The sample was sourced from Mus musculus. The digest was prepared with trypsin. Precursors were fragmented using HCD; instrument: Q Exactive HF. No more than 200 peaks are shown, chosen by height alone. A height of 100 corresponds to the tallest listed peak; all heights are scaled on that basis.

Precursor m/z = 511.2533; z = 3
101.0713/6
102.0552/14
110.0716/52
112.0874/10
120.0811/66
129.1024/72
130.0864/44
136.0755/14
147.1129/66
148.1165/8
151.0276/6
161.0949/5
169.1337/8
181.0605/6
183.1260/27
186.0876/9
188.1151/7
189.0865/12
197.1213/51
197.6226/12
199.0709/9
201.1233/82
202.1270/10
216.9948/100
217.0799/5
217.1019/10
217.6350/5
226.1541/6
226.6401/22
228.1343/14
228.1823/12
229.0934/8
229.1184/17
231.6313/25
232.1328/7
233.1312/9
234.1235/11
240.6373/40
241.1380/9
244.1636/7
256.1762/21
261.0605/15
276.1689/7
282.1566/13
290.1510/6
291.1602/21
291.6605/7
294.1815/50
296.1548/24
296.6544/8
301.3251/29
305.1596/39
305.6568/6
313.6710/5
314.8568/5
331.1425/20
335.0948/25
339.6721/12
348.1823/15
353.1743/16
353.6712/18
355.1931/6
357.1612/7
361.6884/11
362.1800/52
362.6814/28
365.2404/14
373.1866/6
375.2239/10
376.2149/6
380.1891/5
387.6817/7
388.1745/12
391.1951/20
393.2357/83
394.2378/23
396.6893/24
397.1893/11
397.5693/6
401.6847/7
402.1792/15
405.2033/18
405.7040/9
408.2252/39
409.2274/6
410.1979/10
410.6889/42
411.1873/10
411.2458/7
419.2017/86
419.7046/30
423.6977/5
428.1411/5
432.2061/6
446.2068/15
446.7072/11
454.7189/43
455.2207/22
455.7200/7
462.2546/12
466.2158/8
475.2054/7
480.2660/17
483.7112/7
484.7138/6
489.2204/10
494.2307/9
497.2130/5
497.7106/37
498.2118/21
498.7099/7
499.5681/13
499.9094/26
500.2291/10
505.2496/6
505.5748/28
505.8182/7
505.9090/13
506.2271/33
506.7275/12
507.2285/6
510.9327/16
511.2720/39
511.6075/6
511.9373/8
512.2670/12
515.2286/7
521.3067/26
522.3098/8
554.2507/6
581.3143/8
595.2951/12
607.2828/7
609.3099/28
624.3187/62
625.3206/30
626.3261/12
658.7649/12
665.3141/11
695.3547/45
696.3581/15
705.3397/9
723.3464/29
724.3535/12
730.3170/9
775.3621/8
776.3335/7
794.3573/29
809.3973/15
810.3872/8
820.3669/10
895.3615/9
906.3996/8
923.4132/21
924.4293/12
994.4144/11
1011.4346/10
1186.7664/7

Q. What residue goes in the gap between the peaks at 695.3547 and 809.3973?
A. The observed gap, 114.0426, agrees with the residue mass of asparagine (N), 114.0429.

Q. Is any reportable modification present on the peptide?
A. Negative.

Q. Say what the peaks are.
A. y1 +K 147.1129; y2 +F 294.1815; y3 +N 408.2252; y4 +I 521.3067; y5 +C 624.3187; y6 +A 695.3547; y6^2 348.1823; y7 +N 809.3973; y7^2 405.2033; b2 +RV 256.1762; b3 +H 393.2357; b3^2 197.1213; b4 +S 480.2660; b4^2 240.6373; b5 +E 609.3099; b5^2 305.1596; b6 +N 723.3464; b6^2 362.1800; b7^2 +N 419.2017; b8^2 +A 454.7189; b9 +C 1011.4346; b9^2 506.2271; y1-18 129.1024; y1-17 130.0864; y2-18 276.1689; y3-17 391.1951; y5-17 607.2828; y6-17^2 339.6721; y7-17^2 396.6893; b2-17^2 120.0811; b3-18 375.2239; b3-17 376.2149; b3-18^2 188.1151; b4-18 462.2546; b4-18^2 231.6313; b5-18^2 296.1548; b6-18 705.3397; b6-18^2 353.1743; b6-17^2 353.6712; b7-17 820.3669; b7-18^2 410.1979; b7-17^2 410.6889; b8-17^2 446.2068; b9-17 994.4144; b9-18^2 497.2130; b9-17^2 497.7106; b10-17^2 554.2507; a2 228.1823; a3 365.2404; a5 581.3143; precursor-18^3 505.2496; precursor-17^3 505.5748; internal NA 186.0876; internal SE-28 189.0865; internal SE-18 199.0709; internal SE 217.0799; internal CI 217.1019; internal IN 228.1343; internal NN 229.0934; internal CIN 331.1425; internal NACI 402.1792; imm E 102.0552; imm H 110.0716; imm R-17 112.0874; y1 M+1 148.1165; b3^2 M+1 197.6226; b4-18^2 M+1 232.1328; b4^2 M+1 241.1380; b5-18^2 M+1 296.6544; b6^2 M+1 362.6814; b3 M+1 394.2378; y7-17^2 M+1 397.1893; y7^2 M+1 405.7040; y3 M+1 409.2274; b7-17^2 M+1 411.1873; b7^2 M+1 419.7046; b8-17^2 M+1 446.7072; b8^2 M+1 455.2207; b8^2 M+2 455.7200; b9-17^2 M+1 498.2118; b9-17^2 M+2 498.7099; precursor-17^3 M+1 505.9090; b9^2 M+1 506.7275; b9^2 M+2 507.2285; y4 M+1 522.3098; y5 M+1 625.3206; y5 M+2 626.3261; y6 M+1 696.3581; b6 M+1 724.3535

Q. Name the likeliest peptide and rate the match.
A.
- RVHSENNACINFK - confident

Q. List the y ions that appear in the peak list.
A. y1, y2, y3, y4, y5, y6 and y7.

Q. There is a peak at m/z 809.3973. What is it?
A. m/z 809.3973 is identified as y7, representing the last 7 residues (NACINFK), charge 1+.